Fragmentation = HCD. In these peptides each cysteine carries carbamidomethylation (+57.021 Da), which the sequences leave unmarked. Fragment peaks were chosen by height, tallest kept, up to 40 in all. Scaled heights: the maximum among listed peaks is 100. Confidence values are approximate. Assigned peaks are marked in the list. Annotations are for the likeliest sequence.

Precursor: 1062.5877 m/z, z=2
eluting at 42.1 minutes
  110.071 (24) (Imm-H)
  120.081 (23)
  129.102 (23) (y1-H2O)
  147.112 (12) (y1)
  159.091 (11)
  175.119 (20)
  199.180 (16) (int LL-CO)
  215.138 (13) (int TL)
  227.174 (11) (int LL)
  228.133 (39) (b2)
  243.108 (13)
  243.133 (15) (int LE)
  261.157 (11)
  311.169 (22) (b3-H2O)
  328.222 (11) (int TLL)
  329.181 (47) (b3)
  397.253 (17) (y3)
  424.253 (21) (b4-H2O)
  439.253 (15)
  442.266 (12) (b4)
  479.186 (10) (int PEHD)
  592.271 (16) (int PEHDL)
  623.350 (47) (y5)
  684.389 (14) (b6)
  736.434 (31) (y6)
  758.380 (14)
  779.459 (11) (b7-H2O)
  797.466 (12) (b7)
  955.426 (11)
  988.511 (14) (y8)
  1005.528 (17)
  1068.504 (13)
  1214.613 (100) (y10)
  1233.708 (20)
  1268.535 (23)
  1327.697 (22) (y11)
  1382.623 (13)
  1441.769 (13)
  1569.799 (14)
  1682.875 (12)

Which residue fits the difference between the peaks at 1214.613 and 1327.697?
The spacing comes out at 113.084. That corresponds to leucine or isoleucine (L/I), residue mass 113.084.

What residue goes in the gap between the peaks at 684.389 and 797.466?
The gap equals 113.077 and corresponds to leucine or isoleucine (L/I), which has a residue mass of 113.084.

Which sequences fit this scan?
- VQTLLELLPEHDLPEHLK [firm, 99%]

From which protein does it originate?
Lactosylceramide alpha-2,3-sialyltransferase (ST3GAL5, Q9UNP4), residues 171 to 188.

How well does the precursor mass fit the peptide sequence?
m/z (calc) = 1062.5886; error = -0.9 ppm.

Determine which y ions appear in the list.
y1, y3, y5, y6, y8, y10 and y11.